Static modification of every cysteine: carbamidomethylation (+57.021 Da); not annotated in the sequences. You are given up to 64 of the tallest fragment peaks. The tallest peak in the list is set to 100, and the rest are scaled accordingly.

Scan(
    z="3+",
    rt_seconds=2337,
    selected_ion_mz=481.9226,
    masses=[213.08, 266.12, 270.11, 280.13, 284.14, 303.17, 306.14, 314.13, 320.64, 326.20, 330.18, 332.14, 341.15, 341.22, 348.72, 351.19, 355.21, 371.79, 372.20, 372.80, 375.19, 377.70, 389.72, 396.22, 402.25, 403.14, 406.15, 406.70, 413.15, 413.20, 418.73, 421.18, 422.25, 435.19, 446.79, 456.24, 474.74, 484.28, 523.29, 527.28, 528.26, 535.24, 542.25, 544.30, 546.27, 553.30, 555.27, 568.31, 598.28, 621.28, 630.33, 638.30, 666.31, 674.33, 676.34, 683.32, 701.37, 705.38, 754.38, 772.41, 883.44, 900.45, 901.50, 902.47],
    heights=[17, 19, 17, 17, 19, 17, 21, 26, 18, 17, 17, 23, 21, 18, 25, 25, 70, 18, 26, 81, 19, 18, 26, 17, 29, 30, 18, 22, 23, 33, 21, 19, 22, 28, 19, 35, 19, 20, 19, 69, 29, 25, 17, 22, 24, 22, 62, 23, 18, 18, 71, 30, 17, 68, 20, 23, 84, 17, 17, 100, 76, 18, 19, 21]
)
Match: TTEVIQAAFQHAK
Estimated confidence: 99%
Formula: C64H102N18O20; Calculated monoisotopic mass: 1442.7518 Da; Precursor error: -4.0 ppm; Matched intensity: 29%; Bond coverage: 6 of 12; Precursor neutral mass: 1442.746 Da
Labelled peaks: b3-H2O at 314.13, b3 at 332.14, internal VIQ at 341.22, y6++ at 351.19, y3 at 355.21, b4-H2O at 413.20, b5 at 544.30, y5 at 630.33, y6 at 701.37, y7 at 772.41, y8-NH3 at 883.44

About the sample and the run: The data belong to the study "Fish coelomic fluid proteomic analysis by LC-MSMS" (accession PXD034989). The proteins had been digested by trypsin. Instrument: timsTOF Pro.